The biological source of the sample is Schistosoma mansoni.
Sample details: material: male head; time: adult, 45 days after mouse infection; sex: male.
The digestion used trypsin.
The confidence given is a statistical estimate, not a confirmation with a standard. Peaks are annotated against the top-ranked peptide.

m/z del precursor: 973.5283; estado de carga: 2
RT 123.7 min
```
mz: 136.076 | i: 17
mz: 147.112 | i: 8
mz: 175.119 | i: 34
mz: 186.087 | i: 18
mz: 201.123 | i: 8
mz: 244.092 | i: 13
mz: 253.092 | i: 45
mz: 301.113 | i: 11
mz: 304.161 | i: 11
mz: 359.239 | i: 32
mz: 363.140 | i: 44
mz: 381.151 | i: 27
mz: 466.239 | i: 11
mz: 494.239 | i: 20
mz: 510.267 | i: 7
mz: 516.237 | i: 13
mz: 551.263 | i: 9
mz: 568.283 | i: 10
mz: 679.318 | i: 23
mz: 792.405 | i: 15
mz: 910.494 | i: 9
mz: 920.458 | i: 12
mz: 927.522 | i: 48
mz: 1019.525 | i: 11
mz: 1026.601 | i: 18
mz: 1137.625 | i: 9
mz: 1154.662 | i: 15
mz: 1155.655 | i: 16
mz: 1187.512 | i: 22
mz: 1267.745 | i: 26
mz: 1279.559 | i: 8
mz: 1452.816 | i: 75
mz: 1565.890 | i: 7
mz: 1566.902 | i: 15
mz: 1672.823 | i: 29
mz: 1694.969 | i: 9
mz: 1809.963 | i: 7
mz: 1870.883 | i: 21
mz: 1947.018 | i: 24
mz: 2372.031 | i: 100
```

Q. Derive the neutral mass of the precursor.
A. Take the m/z, subtract 1.00728, multiply what remains by 2, and you get 1945.042 Da.

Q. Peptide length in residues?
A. Number of residues: 18.

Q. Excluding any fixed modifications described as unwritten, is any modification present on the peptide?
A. No, there is none to report.

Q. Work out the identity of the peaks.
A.
- y1, 175.119
- GQ internal, 186.087
- DQ internal, 244.092
- b2, 253.092
- y3, 359.239
- b3-H2O, 363.140
- b3, 381.151
- a4, 466.239
- b4, 494.239
- b9++, 510.267
- b5, 551.263
- b6, 679.318
- b7, 792.405
- y9-NH3, 910.494
- b8, 920.458
- y9, 927.522
- b9, 1019.525
- y10, 1026.601
- y11-NH3, 1137.625
- y11, 1154.662
- y12, 1267.745
- y14, 1452.816
- y15, 1565.890

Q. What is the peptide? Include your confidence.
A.
#1 HDQIGQIQVPLGSVDLAR (99%)

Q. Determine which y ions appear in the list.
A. y1, y3, y9, y10, y11, y12, y14 and y15.

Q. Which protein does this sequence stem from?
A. Synaptotagmin (A0A3Q0KTW8), residues 234 to 251 (not unique: other genes encoding it, 1).

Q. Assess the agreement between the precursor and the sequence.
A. By calculation the m/z is 973.5263, which means an error of +2.0 ppm.